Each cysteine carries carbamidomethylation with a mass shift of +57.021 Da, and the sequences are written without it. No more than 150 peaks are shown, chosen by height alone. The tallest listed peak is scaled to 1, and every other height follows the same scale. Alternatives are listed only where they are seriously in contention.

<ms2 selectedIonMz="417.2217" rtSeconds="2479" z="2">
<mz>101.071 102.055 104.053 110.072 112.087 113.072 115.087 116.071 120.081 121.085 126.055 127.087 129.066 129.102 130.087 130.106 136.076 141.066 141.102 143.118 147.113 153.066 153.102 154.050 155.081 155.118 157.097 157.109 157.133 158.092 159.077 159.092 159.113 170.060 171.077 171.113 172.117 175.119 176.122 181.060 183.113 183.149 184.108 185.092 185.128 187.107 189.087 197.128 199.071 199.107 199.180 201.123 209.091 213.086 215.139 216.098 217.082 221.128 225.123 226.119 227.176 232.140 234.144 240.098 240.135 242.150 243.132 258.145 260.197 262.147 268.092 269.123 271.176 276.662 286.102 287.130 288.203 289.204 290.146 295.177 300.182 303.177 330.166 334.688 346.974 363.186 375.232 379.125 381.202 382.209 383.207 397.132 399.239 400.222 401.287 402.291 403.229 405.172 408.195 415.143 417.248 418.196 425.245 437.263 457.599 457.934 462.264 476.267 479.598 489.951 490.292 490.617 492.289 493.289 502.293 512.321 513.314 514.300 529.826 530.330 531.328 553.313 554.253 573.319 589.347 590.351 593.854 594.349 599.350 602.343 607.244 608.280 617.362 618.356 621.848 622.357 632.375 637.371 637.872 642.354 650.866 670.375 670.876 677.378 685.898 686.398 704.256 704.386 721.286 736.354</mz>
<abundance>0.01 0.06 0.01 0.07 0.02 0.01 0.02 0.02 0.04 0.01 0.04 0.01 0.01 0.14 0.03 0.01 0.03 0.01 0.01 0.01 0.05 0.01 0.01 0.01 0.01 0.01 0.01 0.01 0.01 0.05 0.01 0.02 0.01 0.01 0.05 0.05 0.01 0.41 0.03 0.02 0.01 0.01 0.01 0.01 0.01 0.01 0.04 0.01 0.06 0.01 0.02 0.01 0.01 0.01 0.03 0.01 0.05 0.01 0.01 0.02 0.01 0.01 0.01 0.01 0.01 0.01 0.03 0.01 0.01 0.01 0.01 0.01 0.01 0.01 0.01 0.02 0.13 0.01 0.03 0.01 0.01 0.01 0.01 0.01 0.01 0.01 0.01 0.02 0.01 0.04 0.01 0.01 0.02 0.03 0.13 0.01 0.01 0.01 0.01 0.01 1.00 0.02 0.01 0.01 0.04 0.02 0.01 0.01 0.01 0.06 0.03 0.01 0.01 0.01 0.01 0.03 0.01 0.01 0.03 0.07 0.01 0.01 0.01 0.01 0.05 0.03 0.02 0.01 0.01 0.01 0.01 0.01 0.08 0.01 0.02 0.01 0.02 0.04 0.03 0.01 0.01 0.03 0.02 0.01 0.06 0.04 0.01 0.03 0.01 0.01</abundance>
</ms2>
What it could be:
  ESSELLR, 99%
Monoisotopic mass: 832.4290 Da | Explained intensity: 31% | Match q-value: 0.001 | Source protein: Rap guanine nucleotide exchange factor 4 (Rapgef4, Q9EQZ6) | Location: 131-137 | Order not shown by the fragments: E1-S2
Peaks accounted for: 102.055 = a1, 112.087 = Imm-R-NH3, 157.109 = y1-H2O, 158.092 = y1-NH3, 175.119 = y1, 176.122 = y1 13C, 189.087 = a2, 199.071 = b2-H2O, 199.180 = int(LL-CO), 215.139 = int(EL-CO), 217.082 = b2, 225.123 = int(EL-H2O), 227.176 = int(LL), 243.132 = int(EL), 271.176 = y2-NH3, 286.102 = b3-H2O, 288.203 = y2, 289.204 = y2 13C, 300.182 = y5-H2O(2+), 330.166 = int(SEL), 401.287 = y3, 402.291 = y3 13C, 415.143 = b4-H2O, 512.321 = y4-H2O, 530.330 = y4, 531.328 = y4 13C, 599.350 = y5-H2O, 617.362 = y5

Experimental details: Biological source: Mus musculus. Recorded for this sample: genotype: wild type; material: forebrain; extract: integral membrane fraction (carbonate-extracted); time: adult. Enzymatic digestion was performed using trypsin.